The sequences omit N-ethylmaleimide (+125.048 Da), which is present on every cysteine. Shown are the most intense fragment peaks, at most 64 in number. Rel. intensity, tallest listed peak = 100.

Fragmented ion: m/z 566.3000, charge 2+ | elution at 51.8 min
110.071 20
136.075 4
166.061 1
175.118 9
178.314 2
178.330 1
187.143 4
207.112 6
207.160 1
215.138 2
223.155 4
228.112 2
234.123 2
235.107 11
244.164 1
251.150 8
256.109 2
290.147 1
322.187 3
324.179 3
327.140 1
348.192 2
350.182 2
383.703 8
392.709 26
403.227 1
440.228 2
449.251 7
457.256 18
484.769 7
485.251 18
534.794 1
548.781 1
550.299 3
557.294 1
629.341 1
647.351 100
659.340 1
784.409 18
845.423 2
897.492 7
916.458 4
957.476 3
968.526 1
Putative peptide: YALHPFLDR 99%
Formula: C54H78N14O13
Calculated monoisotopic mass: 1130.5873 Da
Share of listed intensity explained: 90%
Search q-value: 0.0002
Neutral mass: 1130.585 Da
Marked peaks:
imm H 110.071
imm Y 136.075
y1 175.118
a2 207.112
int. LH-28 223.155
b4-18(2+) 234.123
b2 235.107
int. LH 251.150
y2 290.147
int. ALH 322.187
y5(2+) 324.179
b3 348.192
y6-18(2+) 383.703
y6(2+) 392.709
y3 403.227
y7(2+) 449.251
a4 457.256
y8(2+) 484.769
b4 485.251
y4 550.299
parent-18(2+) 557.294
y5-18 629.341
y5 647.351
y6 784.409
y7 897.492
b8 957.476
y8 968.526

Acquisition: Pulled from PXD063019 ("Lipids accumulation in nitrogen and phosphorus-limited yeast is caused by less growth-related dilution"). Species listed for the study: Yarrowia lipolytica and Rhodotorula toruloides. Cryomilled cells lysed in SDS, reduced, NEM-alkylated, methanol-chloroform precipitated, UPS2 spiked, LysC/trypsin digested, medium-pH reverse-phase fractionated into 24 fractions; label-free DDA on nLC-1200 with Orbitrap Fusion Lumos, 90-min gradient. The sample: strain: IFO0880; material: cells; method: label-free data-dependent acquisition, Orbitrap Fusion Lumos. Digestion enzyme: trypsin. Which fragmentation method? HCD.